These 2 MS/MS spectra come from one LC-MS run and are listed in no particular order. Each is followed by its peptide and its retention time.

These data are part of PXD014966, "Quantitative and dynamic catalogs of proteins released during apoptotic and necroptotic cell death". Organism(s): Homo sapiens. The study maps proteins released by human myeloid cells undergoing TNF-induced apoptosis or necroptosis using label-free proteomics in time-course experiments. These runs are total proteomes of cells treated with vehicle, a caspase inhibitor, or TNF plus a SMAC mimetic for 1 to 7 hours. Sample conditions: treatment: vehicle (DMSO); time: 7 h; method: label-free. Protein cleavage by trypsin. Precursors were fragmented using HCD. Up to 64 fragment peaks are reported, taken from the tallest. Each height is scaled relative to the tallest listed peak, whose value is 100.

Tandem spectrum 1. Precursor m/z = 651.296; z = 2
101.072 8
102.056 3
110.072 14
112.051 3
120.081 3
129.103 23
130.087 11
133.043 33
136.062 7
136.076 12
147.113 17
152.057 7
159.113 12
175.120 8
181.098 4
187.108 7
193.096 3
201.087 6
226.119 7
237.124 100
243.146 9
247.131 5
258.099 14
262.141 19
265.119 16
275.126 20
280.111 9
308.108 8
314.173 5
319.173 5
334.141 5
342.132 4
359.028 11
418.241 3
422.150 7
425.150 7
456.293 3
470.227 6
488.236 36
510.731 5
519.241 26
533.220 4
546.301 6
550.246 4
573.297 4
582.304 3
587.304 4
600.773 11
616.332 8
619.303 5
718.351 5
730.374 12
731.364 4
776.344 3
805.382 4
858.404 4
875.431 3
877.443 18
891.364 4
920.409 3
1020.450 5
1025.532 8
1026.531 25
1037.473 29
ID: TYC(+57.02)FNKPEDK 99%
Annotated peaks:
147.11 y1+
262.14 y2+
488.24 y4+
616.33 y5+
730.37 y6+
877.44 y7+
1037.47 y8+
519.24 y8++
600.77 y9++
265.12 b2+
425.15 b3+
129.10 y1-H2O+
130.09 y1-NH3+
470.23 y4-H2O+
1020.45 y8-NH3+
510.73 y8-NH3++
237.12 a2+
243.15 NK internal
280.11 C(+57.02)F-CO internal
308.11 C(+57.02)F internal
342.13 PED internal
422.15 C(+57.02)FN internal
550.25 C(+57.02)FNK internal
102.06 E immonium
120.08 F immonium
133.04 C(cam) immonium
136.08 Y immonium
RT (min): 23.7

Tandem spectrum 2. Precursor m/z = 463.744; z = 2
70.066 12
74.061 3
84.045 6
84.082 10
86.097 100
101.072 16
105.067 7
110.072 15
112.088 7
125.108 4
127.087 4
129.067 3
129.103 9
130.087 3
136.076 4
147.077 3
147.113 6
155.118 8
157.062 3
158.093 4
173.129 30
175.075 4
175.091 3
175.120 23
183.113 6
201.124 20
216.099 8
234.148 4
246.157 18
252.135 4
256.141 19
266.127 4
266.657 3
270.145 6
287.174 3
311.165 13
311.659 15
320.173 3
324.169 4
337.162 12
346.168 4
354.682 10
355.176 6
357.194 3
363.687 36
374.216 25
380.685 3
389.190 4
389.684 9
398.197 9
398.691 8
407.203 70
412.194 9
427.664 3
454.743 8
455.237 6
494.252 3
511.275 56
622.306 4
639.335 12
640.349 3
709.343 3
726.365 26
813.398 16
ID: LSSQHQAR 99%
Annotated peaks:
175.12 y1+
246.16 y2+
374.22 y3+
511.28 y4+
256.14 y4++
639.34 y5+
320.17 y5++
726.37 y6+
363.69 y6++
813.40 y7+
407.20 y7++
201.12 b2+
158.09 y1-NH3+
494.25 y4-NH3+
622.31 y5-NH3+
311.66 y5-NH3++
709.34 y6-NH3+
354.68 y6-H2O++
355.18 y6-NH3++
398.69 y7-NH3++
183.11 b2-H2O+
270.15 b3-H2O+
173.13 a2+
454.74 precursor-H2O++
455.24 precursor-NH3++
216.10 SQ internal
266.13 QH internal
337.16 HQA internal
84.05 Q-NH3 immonium
86.10 L/I immonium
101.07 Q immonium
110.07 H immonium
112.09 R-NH3 immonium
RT (min): 8.7